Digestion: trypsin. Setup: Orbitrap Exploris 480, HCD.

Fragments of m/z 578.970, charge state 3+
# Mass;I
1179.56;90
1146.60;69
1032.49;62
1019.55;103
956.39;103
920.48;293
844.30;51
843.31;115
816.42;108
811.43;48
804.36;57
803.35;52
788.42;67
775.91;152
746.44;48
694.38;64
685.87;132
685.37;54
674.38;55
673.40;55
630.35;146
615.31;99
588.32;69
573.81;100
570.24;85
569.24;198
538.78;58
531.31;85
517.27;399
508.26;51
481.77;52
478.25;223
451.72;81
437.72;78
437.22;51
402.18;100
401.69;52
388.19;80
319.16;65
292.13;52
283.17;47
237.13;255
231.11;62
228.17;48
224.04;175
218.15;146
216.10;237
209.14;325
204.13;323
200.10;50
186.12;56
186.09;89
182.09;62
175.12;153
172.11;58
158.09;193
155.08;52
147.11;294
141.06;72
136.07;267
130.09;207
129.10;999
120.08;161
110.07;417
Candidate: VKSQIFDDQDNKVAK 90%
PTMs: none
Chemical formula: C75H123N21O26
Backbone bonds with an ion: 6 of 14
Observed mass: 1733.888 Da
Residues the ladder does not order: V1-K2, S3-I5, D7-Q9, D10-V13
Fragment annotation: 147.11 y1+ +K; 218.15 y2+ +A; 674.38 y6+; 1032.49 y9+ +DDQ; 1179.56 y10+ +F; 228.17 b2+ +VK; 129.10 y1-H2O+; 130.09 y1-NH3+; 120.08 immonium F